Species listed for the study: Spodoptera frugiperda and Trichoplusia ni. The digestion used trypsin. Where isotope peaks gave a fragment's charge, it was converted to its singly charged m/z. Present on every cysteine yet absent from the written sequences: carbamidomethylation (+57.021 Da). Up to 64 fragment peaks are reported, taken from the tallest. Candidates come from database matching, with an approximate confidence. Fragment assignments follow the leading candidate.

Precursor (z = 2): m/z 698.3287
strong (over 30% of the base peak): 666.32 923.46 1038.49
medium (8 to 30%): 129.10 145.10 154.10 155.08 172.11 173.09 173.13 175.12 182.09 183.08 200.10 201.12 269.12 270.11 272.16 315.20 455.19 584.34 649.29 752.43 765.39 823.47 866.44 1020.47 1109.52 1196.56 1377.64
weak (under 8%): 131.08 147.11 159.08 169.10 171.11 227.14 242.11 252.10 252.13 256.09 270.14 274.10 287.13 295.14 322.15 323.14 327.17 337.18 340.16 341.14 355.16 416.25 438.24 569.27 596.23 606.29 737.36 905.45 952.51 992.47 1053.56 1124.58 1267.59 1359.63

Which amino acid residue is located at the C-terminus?
R (arginine).

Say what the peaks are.
  175.12 y1
  569.27 y5
  666.32 y6
  765.39 y7
  866.44 y8
  923.46 y9
  1038.49 y10
  1109.52 y11
  1196.56 y12
  1267.59 y13
  200.10 b2
  287.13 b3
  649.29 y6-NH3
  905.45 y9-H2O
  1020.47 y10-H2O
  182.09 b2-H2O
  183.08 b2-NH3
  269.12 b3-H2O
  270.11 b3-NH3
  340.16 b4-H2O
  341.14 b4-NH3
  455.19 b5-H2O
  172.11 a2
  131.08 AS-CO internal
  155.08 PG internal
  159.08 AS internal
  173.13 TV-CO internal
  201.12 TV internal
  242.11 PGS internal
  256.09 SAN[Deamidated]-H2O internal
  274.10 SAN[Deamidated] internal

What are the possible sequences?
QASAN[Deamidated]GTVPGSSYR (99%)

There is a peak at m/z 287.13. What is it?
The annotation at m/z 287.13 is b3, which stands for the first 3 residues (QAS), charge 1+.